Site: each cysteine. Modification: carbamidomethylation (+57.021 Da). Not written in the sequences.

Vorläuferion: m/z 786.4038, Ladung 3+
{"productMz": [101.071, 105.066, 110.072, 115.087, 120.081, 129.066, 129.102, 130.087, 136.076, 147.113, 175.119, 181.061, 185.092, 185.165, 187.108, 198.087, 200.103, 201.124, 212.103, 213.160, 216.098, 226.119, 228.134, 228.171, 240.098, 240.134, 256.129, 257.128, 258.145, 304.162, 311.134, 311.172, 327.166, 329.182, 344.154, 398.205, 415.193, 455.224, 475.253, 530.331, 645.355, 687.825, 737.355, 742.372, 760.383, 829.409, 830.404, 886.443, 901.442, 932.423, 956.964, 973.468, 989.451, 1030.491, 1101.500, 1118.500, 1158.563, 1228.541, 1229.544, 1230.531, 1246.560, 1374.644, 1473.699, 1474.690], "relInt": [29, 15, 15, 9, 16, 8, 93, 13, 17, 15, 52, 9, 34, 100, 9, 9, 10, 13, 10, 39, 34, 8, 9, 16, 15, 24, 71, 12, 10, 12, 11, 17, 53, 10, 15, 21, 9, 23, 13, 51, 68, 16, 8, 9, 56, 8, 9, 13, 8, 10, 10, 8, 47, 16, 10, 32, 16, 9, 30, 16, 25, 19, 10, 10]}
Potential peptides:
#1 VLSQQAASVVKQEGGDN(deam)DLIER, 0.99
Precursor mass error: +1.1 ppm
Matched intensity: 59%
Protein: Adenylosuccinate lyase (ADSL, P30566)
Residues: 405-426
Order not shown by the fragments: V1-L2, S3-Q5, S8-V9, G15-D16
Peak identities:
175.119: y1
304.162: y2
530.331: y4
645.355: y5
760.383: y6
932.423: y8
989.451: y9
1118.500: y10
1246.560: y11
1374.644: y12
687.825: y12++
1473.699: y13
737.355: y13++
830.404: y15++
901.442: y17++
213.160: b2
742.372: y6-H2O
1228.541: y11-H2O
1229.544: y11-NH3
956.964: y18-NH3++
185.165: a2
187.108: internal-SV
198.087: internal-SQ-H2O
200.103: internal-QA
201.124: internal-LS
216.098: internal-SQ
228.171: internal-VK
240.134: internal-ASV-H2O
258.145: internal-ASV
311.172: internal-LSQ-H2O
329.182: internal-LSQ
344.154: internal-SQQ
415.193: internal-SQQA
101.071: immonium Q
1474.690: y13 M+1

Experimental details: Sample from Homo sapiens. Proteolysis was carried out with trypsin. Ions fragmented via HCD.